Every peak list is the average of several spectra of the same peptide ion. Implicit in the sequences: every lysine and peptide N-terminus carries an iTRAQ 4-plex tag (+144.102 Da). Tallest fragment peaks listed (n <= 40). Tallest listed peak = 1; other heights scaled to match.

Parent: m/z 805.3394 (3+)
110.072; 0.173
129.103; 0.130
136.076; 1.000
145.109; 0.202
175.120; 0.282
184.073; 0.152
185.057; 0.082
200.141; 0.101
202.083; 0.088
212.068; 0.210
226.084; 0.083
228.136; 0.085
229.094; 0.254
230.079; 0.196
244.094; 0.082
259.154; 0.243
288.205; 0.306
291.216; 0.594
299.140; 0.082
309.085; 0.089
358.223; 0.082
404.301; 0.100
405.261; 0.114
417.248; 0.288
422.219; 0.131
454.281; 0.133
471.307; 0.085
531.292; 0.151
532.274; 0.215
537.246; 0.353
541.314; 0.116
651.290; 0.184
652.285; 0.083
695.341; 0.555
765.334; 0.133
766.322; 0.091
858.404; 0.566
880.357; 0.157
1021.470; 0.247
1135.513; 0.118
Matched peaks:
136.08	imm Y
858.40	y6
695.34	y5
537.25	b3
288.21	y2
417.25	y3
175.12	y1
229.09	int(NN)
1021.47	y7
259.15	b1
532.27	y4
145.11	cleaved tag
230.08	int(DN)
651.29	b4
880.36	b6
765.33	b5
422.22	b2
1135.51	y8
202.08	int(DN-CO)
652.29	b4 13C
Match: NYDNNDGNNNNYYYDELR (confidence 99%)
PTMs: only the fixed ones
Elemental formula: C99[13C]3H140N29[15N]O39
Theoretical neutral mass: 2412.9965 Da
Bonds covered: 14 of 17

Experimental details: This one is from Plasmodium falciparum. Method used for fragmentation: HCD.